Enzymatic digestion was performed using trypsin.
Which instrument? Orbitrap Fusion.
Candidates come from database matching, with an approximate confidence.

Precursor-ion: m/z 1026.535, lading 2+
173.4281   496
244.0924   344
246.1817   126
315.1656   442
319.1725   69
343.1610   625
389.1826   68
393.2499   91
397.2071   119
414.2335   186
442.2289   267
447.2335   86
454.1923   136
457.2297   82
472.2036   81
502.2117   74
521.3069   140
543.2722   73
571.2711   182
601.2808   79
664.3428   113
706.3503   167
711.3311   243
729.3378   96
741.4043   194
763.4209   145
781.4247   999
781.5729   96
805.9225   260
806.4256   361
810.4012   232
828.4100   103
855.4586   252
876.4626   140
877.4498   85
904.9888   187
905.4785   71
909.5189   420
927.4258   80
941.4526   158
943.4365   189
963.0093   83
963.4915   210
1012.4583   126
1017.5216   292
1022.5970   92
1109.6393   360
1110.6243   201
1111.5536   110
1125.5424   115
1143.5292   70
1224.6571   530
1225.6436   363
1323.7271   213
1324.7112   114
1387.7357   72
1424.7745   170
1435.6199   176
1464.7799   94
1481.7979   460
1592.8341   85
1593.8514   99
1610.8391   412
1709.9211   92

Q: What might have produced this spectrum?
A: AGDVVEGTVDSIKPYGAFVK (secure)

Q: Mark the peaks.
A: 244.0924 -> b3 | 246.1817 -> y2 | 315.1656 -> a4 | 343.1610 -> b4 | 389.1826 -> int(PYGA) | 393.2499 -> y3 | 414.2335 -> a5 | 442.2289 -> b5 | 521.3069 -> y5 | 571.2711 -> b6 | 711.3311 -> b8-H2O | 729.3378 -> b8 | 741.4043 -> y14++ | 781.4247 -> y7 | 805.9225 -> y15++ | 806.4256 -> y15++ M+1 | 810.4012 -> b9-H2O | 828.4100 -> b9 | 855.4586 -> y16++ | 904.9888 -> y17++ | 909.5189 -> y8 | 943.4365 -> b10 | 1012.4583 -> b11-H2O | 1017.5216 -> p-H2O++ | 1022.5970 -> y9 | 1109.6393 -> y10 | 1125.5424 -> b12-H2O | 1224.6571 -> y11 | 1323.7271 -> y12 | 1424.7745 -> y13 | 1464.7799 -> y14-NH3 | 1481.7979 -> y14 | 1592.8341 -> y15-H2O | 1610.8391 -> y15 | 1709.9211 -> y16

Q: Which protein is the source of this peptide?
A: S1 RNA-binding domain-containing protein (ABID13_001865, A0A3E2VE16, Enterocloster citroniae), residues 165 to 184.

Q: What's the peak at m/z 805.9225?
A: The peak at m/z 805.9225 is assigned to y15++, which represents the last 15 residues (EGTVDSIKPYGAFVK), charge 2+.

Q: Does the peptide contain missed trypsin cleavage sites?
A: The peptide contains none.

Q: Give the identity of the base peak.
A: For m/z 781.4247, the assignment is y7: the last 7 residues (PYGAFVK), charge 1+.